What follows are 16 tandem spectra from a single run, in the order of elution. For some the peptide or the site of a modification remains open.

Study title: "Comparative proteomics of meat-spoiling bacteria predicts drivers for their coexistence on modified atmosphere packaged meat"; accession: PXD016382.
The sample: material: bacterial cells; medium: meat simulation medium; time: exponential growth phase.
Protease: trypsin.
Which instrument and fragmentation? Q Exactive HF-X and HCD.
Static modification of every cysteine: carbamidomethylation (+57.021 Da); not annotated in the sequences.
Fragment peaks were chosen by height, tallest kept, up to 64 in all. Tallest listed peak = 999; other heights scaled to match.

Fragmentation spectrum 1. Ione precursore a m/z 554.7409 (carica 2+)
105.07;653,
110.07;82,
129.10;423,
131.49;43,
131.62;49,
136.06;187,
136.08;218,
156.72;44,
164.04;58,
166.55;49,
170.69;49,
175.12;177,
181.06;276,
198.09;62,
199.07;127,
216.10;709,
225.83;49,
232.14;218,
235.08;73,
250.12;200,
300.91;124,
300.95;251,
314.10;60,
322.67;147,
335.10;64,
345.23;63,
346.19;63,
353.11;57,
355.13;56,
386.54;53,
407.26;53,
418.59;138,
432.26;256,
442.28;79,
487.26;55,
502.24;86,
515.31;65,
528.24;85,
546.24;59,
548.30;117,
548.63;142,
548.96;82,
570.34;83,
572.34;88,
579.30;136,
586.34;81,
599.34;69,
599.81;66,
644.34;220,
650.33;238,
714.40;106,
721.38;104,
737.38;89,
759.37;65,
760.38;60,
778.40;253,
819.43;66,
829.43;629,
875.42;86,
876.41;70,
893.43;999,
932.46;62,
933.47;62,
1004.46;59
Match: M[Oxidation]SDDPDSAVR, probability 90%
Neutral mass: 1107.467 Da; Order not fixed by the main ion series: M1-S2, P5-D6, A8-V9
Assigned peaks: y1 175.12, y3 345.23, y4 432.26, y6 644.34, y6++ 322.67, y7 759.37, b2 235.08

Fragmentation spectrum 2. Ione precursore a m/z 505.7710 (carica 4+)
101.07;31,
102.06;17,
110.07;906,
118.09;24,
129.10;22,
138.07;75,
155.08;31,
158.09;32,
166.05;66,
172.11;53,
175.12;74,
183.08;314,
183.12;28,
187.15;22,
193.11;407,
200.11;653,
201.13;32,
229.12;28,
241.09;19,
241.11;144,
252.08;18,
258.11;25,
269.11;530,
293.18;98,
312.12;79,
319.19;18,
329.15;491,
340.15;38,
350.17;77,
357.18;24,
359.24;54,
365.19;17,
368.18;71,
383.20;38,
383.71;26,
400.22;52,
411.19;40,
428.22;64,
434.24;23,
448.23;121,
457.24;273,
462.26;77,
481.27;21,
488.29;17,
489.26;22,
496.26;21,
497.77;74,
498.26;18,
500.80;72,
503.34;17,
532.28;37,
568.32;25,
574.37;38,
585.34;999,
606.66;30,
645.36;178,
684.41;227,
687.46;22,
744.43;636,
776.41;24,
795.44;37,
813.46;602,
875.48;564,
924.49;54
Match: NAQGAQDAHEAIRPSSVLR, probability 60%
Neutral mass: 2019.055 Da
Assigned peaks: y1 175.12, a2 158.09, imm H 110.07

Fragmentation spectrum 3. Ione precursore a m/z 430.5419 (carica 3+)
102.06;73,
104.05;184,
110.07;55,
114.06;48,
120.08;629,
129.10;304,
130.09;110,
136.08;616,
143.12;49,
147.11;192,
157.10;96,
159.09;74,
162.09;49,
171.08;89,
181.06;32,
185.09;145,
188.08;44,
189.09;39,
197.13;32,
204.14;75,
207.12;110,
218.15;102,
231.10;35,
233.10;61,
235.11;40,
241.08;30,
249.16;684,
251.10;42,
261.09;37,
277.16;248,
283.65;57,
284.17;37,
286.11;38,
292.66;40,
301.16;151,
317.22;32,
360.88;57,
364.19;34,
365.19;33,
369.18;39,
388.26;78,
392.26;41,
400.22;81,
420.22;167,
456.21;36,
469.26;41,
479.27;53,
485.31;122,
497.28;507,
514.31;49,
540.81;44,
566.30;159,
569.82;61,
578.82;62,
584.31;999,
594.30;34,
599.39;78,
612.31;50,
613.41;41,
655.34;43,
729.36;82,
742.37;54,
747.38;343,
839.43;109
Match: FSTDPSWNAHK, probability 99%
Neutral mass: 1288.604 Da; Order not fixed by the main ion series: F1-S2, T3-D4, N8-H10
Assigned peaks: y1 147.11, y4 469.26, y5 655.34, y6 742.37, y7 839.43, y7++ 420.22, b2 235.11, y1-H2O 129.10, y1-NH3 130.09, a2 207.12, imm H 110.07, imm F 120.08, imm W 159.09

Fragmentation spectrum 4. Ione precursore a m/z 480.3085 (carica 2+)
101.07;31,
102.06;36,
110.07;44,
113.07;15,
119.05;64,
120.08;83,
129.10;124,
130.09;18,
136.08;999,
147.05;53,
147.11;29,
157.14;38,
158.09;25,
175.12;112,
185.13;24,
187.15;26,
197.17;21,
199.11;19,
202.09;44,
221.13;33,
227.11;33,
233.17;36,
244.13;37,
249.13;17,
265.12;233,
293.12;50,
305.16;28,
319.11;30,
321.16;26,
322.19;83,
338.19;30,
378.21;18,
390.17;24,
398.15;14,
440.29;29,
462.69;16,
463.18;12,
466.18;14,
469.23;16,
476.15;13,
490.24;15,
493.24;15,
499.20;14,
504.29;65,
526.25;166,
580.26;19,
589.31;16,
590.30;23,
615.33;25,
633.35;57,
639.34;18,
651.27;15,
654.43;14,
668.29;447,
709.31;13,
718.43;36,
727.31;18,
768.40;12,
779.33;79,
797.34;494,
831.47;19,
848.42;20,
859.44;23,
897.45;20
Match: KITIPM[Oxidation]IK, probability 90%
Neutral mass: 958.602 Da; Order not fixed by the main ion series: K1-I2, T3-I4, P5-I7
Assigned peaks: y1 147.11, y4 504.29, y6 718.43, y1-NH3 130.09, y4-NH3++ 244.13

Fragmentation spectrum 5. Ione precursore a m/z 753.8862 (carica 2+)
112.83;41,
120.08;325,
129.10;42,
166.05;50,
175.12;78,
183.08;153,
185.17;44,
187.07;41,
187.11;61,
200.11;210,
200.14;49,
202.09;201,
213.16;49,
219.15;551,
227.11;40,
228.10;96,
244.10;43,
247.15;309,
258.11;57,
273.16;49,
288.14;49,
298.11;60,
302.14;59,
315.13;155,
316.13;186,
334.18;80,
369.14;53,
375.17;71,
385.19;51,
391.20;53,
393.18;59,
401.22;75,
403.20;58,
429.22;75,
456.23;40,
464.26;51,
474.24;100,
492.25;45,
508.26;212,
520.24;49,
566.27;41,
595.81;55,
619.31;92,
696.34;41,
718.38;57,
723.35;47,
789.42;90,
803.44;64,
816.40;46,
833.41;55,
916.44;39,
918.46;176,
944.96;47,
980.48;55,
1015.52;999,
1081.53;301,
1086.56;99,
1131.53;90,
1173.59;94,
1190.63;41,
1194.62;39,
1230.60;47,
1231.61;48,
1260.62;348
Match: FVSSAPEAVVESER, probability 99%
Neutral mass: 1505.758 Da; Order not fixed by the main ion series: F1-V2, S12-E13
Assigned peaks: y1 175.12, y3 391.20, y4 520.24, y5 619.31, y6 718.38, y7 789.42, y8 918.46, y9 1015.52, y9++ 508.26, y10 1086.56, y11 1173.59, y12 1260.62, b2 247.15, b3 334.18, b5 492.25, b4-H2O 403.20, b5-H2O 474.24, a2 219.15, a5 464.26, int. VS 187.11, int. PE 227.11, imm F 120.08

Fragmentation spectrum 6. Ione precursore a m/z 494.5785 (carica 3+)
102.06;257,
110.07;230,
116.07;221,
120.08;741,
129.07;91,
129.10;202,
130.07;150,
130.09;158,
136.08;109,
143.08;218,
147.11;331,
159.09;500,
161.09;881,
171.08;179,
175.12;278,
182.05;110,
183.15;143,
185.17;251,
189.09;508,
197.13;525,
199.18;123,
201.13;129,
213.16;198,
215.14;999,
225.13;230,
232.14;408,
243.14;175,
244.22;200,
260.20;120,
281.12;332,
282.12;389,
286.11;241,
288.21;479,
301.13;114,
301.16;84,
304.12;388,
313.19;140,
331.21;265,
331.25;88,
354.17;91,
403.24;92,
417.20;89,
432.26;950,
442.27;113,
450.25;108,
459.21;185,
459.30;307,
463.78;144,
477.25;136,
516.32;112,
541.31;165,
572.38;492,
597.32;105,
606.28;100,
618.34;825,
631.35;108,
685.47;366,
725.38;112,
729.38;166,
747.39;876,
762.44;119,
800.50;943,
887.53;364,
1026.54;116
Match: HYSAFSGTDLDIR, probability 90%
Neutral mass: 1480.714 Da; Order not fixed by the main ion series: H1-Y2, S3-A4, S6-T8
Assigned peaks: y1 175.12, y2 288.21, y3 403.24, y4 516.32, y5 631.35, b2 301.13, b4 459.21, b5 606.28, imm H 110.07, imm F 120.08, imm Y 136.08
Likely also present: EIEWTVGR, charge 2, m/z 495.26; its peaks: y2 232.14, b2 243.14, y3 331.21, y4 432.26, y5 618.34, y6 747.39

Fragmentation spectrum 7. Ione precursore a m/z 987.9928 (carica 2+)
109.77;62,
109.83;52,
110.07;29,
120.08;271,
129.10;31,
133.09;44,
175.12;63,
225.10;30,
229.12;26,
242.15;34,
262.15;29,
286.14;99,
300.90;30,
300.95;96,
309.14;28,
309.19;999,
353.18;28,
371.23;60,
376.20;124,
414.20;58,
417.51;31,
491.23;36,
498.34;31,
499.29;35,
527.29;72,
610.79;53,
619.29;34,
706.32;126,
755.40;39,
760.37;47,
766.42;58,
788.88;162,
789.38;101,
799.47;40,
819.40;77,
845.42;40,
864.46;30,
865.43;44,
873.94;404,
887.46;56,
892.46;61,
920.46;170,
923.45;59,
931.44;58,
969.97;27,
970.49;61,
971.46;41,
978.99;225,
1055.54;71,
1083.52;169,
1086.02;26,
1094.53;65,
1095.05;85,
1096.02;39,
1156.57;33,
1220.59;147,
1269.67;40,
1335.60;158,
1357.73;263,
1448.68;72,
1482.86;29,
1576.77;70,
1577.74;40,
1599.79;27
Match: IDGIGALDHYTLSQDNSR, probability 99%
Neutral mass: 1973.971 Da; Order not fixed by the main ion series: none
Assigned peaks: y1 175.12, y2 262.15, y3 376.20, y4 491.23, y5 619.29, y6 706.32, y7 819.40, y8 920.46, y9 1083.52, y10 1220.59, y10++ 610.79, y11 1335.60, y12 1448.68, y13++ 760.37, y14++ 788.88, y15++ 845.42, y16++ 873.94, y17++ 931.44, b2 229.12, b3 286.14, b6 527.29, b8 755.40, b9 892.46, b10 1055.54, b11 1156.57, b12 1269.67, b15 1599.79, y16-NH3++ 865.43, a6 499.29, a9 864.46, prec-H2O++ 978.99, int. IGA 242.15, imm H 110.07

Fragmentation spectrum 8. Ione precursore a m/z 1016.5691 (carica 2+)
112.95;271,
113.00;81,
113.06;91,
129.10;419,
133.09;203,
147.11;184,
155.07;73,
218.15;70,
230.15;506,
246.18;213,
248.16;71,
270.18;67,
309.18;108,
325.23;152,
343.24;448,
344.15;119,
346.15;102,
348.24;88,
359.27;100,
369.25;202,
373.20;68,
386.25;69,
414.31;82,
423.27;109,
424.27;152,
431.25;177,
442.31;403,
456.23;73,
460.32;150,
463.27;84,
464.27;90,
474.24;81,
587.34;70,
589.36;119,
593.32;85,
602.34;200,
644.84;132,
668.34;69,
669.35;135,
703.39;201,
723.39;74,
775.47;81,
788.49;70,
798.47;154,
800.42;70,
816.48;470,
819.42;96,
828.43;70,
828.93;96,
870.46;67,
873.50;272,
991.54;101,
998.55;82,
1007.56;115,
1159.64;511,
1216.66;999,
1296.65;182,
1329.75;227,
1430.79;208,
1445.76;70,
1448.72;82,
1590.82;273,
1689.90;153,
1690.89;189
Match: TKIVCTIGPASESVETLVK, probability 99%
Neutral mass: 2031.124 Da; Order not fixed by the main ion series: T1-K2, P9-A10, S11-E12, S13-V14
Assigned peaks: y1 147.11, y2 246.18, y3 359.27, y4 460.32, y5 589.36, y7 775.47, y9 991.54, y11 1159.64, y12 1216.66, y13 1329.75, y14 1430.79, y15 1590.82, y16 1689.90, b2 230.15, b3 343.24, b4 442.31, b5 602.34, b6 703.39, b7 816.48, b8 873.50, y1-H2O 129.10, b3-H2O 325.23, b7-H2O 798.47, b16-H2O++ 828.43, a4 414.31, prec-H2O++ 1007.56, int. IVC 373.20, int. IVCT 474.24, b16-H2O++ isotope 828.93, y16 isotope 1690.89

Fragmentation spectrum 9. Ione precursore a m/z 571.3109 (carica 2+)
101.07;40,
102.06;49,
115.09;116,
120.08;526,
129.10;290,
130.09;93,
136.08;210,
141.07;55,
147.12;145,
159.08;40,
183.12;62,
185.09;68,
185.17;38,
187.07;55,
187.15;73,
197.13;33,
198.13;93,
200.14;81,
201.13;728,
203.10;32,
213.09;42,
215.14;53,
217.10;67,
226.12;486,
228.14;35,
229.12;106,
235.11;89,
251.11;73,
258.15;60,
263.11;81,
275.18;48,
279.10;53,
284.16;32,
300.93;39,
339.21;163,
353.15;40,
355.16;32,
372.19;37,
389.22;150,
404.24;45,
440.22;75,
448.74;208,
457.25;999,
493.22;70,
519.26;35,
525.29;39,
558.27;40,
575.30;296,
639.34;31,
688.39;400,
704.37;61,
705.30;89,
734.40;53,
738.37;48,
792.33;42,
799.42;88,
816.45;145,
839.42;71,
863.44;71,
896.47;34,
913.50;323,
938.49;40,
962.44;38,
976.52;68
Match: DLPQIWNQK, probability 99%
Neutral mass: 1140.607 Da; Order not fixed by the main ion series: D1-L2
Assigned peaks: y1 147.12, y2 275.18, y3 389.22, y4 575.30, y5 688.39, y6 816.45, y7 913.50, y7++ 457.25, b2 229.12, y1-H2O 129.10, y1-NH3 130.09, y2-NH3 258.15, y3-NH3 372.19, y4-NH3 558.27, y6-NH3 799.42, y7-NH3 896.47, y7-NH3++ 448.74, a2 201.13, int. PQ-CO 198.13, int. PQ 226.12, int. LPQ 339.21, int. PQIW 525.29, int. PQIWN 639.34, imm Q 101.07

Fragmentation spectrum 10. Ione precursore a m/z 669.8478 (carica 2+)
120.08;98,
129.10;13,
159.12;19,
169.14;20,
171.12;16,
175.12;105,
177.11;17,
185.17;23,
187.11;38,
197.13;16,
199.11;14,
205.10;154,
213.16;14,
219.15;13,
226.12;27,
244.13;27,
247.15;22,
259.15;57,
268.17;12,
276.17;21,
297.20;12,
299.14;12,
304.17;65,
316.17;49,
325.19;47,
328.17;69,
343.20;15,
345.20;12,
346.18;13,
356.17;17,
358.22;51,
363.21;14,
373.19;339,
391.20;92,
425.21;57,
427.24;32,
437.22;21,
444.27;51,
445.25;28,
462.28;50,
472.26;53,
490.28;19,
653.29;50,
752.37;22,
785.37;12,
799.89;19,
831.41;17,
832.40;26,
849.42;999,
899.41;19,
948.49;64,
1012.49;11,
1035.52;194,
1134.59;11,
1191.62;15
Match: FGVSVPVSEFDR, probability 99%
Neutral mass: 1337.681 Da; Order not fixed by the main ion series: S8-E9, F10-D11
Assigned peaks: y1 175.12, y3 437.22, y5 653.29, y6 752.37, y7 849.42, y7++ 425.21, y8 948.49, y9 1035.52, y10 1134.59, y11 1191.62, b2 205.10, b3 304.17, b4 391.20, b5 490.28, y7-H2O 831.41, y7-NH3 832.40, b4-H2O 373.19, b5-H2O 472.26, a2 177.11, a3 276.17, a4 363.21, a5 462.28, int. VS-CO 159.12, int. VP-CO 169.14, int. VS 187.11, int. VP 197.13, int. GVS-H2O 226.12, int. GVS 244.13, int. GVSV 343.20, imm F 120.08

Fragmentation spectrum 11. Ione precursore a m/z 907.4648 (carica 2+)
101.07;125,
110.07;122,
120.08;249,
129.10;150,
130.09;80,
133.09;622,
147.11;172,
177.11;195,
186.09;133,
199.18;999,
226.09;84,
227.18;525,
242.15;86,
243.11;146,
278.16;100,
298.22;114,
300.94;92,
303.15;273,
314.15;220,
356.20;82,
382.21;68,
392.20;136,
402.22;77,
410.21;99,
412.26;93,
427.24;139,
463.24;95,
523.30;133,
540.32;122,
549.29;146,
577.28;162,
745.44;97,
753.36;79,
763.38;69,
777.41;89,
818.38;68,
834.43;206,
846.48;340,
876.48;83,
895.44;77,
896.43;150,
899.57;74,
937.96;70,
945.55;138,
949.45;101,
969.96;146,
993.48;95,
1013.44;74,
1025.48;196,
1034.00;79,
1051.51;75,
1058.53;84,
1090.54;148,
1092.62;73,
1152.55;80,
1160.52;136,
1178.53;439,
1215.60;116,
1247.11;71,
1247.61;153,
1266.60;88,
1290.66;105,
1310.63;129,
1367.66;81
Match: VSFGLGTTTEM[Oxidation]IDEAVK, probability 90%
Neutral mass: 1812.915 Da; Order not fixed by the main ion series: V1-L5, G6-T7, T9-E10, M11-V16
Assigned peaks: y1 147.11, y9 1051.51, y10 1152.55, y12 1310.63, b8 763.38, b10 993.48, y1-H2O 129.10, y1-NH3 130.09, imm F 120.08
Likely also present: LIANQLQFGVMHTGM[Oxidation]IDSGINANMK, charge 3, m/z 907.13; its peaks: b2 227.18, y2 278.16, b3 298.22, y3 392.20, b4 412.26, y4 463.24, y5 577.28, y8 834.43, y9 949.45, y12 1266.60

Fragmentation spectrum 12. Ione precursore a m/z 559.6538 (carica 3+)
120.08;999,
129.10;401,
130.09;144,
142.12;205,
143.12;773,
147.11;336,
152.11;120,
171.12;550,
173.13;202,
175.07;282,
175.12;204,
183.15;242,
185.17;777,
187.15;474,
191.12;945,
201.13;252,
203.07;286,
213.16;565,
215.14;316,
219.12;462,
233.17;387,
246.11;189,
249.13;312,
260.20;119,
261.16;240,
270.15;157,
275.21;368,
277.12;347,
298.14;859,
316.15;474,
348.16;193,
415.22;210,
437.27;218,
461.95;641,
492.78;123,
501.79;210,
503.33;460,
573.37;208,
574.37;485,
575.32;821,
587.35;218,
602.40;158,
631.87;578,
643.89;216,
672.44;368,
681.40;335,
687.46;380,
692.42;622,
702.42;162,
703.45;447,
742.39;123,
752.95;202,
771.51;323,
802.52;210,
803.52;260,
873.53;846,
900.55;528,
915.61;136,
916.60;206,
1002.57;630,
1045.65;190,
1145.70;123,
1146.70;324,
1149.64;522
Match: DSIVIFEGELASLKR, probability 99%
Neutral mass: 1675.940 Da; Order not fixed by the main ion series: D1-S2, G8-E9, S12-K14
Assigned peaks: y1 175.12, y4 503.33, y5 574.37, y6 687.46, y8 873.53, y8++ 437.27, y9 1002.57, y9++ 501.79, y10 1149.64, y10++ 575.32, y11++ 631.87, y12++ 681.40, b2 203.07, b3 316.15, b4 415.22, y9-H2O++ 492.78, b3-H2O 298.14, a2 175.07, imm F 120.08

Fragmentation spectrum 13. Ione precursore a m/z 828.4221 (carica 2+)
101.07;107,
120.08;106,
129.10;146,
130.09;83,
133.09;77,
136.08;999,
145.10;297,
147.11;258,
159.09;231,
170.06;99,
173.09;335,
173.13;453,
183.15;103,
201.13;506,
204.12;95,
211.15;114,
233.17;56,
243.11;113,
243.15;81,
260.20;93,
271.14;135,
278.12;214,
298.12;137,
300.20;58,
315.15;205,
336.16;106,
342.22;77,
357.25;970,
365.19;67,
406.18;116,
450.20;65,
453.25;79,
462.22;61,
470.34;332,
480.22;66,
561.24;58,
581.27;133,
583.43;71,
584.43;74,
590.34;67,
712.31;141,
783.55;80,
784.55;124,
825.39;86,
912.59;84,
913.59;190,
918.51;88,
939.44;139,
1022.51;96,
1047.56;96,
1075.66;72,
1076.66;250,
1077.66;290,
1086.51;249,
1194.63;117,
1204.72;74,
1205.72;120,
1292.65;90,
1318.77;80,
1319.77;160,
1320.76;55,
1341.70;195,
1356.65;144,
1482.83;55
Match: WQFFENTLTINSR, probability 90%
Neutral mass: 1654.830 Da; Order not fixed by the main ion series: W1-Q2, N6-L8, T9-R13
Assigned peaks: y5 590.34, y8 918.51, y9 1047.56, y10 1194.63, y11 1341.70, b2 315.15, b3 462.22, b2-NH3 298.12, imm Q 101.07, imm F 120.08, imm W 159.09
Likely also present: TAYNQYESLILPLK, charge 2, m/z 826.96; its peaks: y1 147.11, b2 173.09, y2 260.20, b3 336.16, y3 357.25, b4 450.20, y4 470.34, y5 583.43, y7 783.55, y8 912.59, y9 1075.66

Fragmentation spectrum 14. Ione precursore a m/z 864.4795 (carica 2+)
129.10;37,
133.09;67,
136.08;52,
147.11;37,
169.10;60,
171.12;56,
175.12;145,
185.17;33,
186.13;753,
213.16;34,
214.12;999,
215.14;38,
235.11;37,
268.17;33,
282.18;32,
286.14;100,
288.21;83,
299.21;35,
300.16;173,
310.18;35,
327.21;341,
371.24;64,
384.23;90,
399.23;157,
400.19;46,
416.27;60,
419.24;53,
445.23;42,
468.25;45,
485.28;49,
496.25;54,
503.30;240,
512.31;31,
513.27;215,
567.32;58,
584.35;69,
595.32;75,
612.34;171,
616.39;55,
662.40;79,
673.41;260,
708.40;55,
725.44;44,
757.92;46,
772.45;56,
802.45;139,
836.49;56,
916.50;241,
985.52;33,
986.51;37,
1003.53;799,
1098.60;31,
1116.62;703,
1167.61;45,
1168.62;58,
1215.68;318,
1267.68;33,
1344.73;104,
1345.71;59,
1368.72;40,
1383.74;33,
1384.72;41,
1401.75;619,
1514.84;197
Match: NVIGEVLSNEGLSQLR, probability 99%
Neutral mass: 1726.944 Da; Order not fixed by the main ion series: N1-V2
Assigned peaks: y1 175.12, y2 288.21, y3 416.27, y4 503.30, y5 616.39, y6 673.41, y7 802.45, y8 916.50, y9 1003.53, y10 1116.62, y11 1215.68, y12 1344.73, y13 1401.75, y14 1514.84, y14++ 757.92, b2 214.12, b3 327.21, b4 384.23, b5 513.27, b6 612.34, y9-H2O 985.52, y9-NH3 986.51, y10-H2O 1098.60, y13-H2O 1383.74, y13-NH3 1384.72, b3-NH3 310.18, b5-NH3 496.25, b6-NH3 595.32, b7-NH3 708.40, a2 186.13, a3 299.21, a5 485.28, a6 584.35, int. IG 171.12, int. VI-CO 185.17, int. VI 213.16, int. GEV 286.14, int. IGE 300.16, int. VIGE 399.23

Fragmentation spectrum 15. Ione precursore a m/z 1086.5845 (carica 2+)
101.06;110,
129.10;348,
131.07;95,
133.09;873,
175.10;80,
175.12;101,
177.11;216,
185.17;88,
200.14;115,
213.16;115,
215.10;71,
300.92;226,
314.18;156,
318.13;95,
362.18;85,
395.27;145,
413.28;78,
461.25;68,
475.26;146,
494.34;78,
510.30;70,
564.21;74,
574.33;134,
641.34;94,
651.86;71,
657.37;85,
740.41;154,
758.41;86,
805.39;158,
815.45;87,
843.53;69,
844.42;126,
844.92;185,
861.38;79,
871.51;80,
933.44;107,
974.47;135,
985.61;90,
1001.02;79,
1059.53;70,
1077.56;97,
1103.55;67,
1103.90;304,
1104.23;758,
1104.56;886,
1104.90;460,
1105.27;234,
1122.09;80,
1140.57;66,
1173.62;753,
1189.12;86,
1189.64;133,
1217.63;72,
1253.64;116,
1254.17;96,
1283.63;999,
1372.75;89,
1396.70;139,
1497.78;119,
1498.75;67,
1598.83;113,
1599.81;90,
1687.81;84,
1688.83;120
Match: VDVFLTTIPLDEYNEIYK, probability 90%
Neutral mass: 2171.154 Da; Order not fixed by the main ion series: V1-D2, T7-I8, P9-K18
Assigned peaks: y10 1283.63, y12 1497.78, y13 1598.83, b2 215.10, b3 314.18, b4 461.25, b5 574.33, y1-H2O 129.10, b6-H2O 657.37, b7-H2O 758.41, b8-H2O 871.51, prec-H2O++ 1077.56

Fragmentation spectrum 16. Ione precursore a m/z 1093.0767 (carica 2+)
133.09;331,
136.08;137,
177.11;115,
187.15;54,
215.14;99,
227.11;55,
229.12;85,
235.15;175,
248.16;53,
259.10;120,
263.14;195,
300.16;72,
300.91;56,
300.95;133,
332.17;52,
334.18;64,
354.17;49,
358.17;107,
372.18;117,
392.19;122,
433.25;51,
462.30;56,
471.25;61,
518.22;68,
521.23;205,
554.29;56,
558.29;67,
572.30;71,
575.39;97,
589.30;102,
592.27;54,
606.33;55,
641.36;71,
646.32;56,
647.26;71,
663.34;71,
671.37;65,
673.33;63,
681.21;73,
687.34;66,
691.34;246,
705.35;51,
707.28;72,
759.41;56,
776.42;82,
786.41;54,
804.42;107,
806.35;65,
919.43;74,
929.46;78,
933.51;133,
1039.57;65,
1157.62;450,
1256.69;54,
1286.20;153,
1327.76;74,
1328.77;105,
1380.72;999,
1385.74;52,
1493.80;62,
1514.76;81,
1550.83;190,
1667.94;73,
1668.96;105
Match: ELTDLVEEVPAIAQQLM[Oxidation]NR, probability 90%
Neutral mass: 2184.139 Da; Order not fixed by the main ion series: E1-L5, P10-A13, Q14-R19
Assigned peaks: y10 1157.62, y11 1256.69, y12 1385.74, y13 1514.76, b5 572.30, b6 671.37, b8 929.46, b13 1380.72, b5-H2O 554.29, a2 215.14, int. VEE 358.17, int. LVEE 471.25
Likely also present: YVEELGLPEYDAMVLTLTK, charge 2, m/z 1092.56; its peaks: y2 248.16, b2 263.14, b3 392.19, y4 462.30, b4 521.23, b7 804.42, y13 1493.80, y14 1550.83